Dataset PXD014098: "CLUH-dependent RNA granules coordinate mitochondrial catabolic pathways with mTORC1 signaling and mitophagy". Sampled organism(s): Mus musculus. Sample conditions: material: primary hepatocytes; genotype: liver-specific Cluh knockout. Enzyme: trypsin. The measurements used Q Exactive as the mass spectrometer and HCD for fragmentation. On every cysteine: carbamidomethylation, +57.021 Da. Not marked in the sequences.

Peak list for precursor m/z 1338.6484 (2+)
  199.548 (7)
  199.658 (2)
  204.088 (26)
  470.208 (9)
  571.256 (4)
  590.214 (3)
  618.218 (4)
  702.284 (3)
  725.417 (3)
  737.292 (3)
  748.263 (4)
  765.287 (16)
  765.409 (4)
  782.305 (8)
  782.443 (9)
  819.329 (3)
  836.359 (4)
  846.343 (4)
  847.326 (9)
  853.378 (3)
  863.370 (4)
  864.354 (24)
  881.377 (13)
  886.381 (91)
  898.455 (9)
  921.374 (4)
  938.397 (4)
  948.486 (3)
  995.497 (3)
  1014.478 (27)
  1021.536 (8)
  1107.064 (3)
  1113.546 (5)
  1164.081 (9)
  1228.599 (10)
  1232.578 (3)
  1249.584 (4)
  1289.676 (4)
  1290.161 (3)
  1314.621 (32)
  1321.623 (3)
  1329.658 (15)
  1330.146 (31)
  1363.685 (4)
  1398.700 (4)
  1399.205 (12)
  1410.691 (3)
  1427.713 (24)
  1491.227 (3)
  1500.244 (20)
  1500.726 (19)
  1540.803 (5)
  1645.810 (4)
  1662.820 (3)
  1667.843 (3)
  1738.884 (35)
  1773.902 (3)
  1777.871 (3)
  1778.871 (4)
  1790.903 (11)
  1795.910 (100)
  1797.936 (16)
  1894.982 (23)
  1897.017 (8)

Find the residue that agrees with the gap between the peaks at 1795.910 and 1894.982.
They sit 99.072 apart, and that matches valine (V) (residue mass 99.068).

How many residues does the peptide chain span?
Peptide length = 24 residues.

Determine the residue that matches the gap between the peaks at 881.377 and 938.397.
Spacing 57.020 -> glycine (G), residue mass 57.021.

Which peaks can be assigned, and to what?
470.21 = y3; 571.26 = y4; 618.22 = b6-17; 702.28 = y5; 765.29 = b7-17; 782.31 = b7; 863.37 = b8-18; 864.35 = b8-17; 881.38 = b8; 886.38 = y7; 898.46 = y16(2+); 921.37 = b9-17; 938.40 = b9; 1014.48 = y8; 1021.54 = y18(2+); 1107.06 = y20(2+); 1113.55 = y9; 1164.08 = y21(2+); 1228.60 = y22(2+); 1232.58 = b12-17; 1249.58 = b12; 1314.62 = y11; 1329.66 = parent-18(2+); 1330.15 = parent-17(2+); 1410.69 = y12-17; 1427.71 = y12; 1540.80 = y13; 1645.81 = b16-17; 1662.82 = b16; 1738.88 = y15; 1773.90 = b17-17; 1777.87 = y16-18; 1778.87 = y16-17; 1790.90 = b17; 1795.91 = y16; 1894.98 = y17

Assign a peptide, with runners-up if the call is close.
GYENGNFVGPTIISNVKPSMTCYK
Match probability: 0.99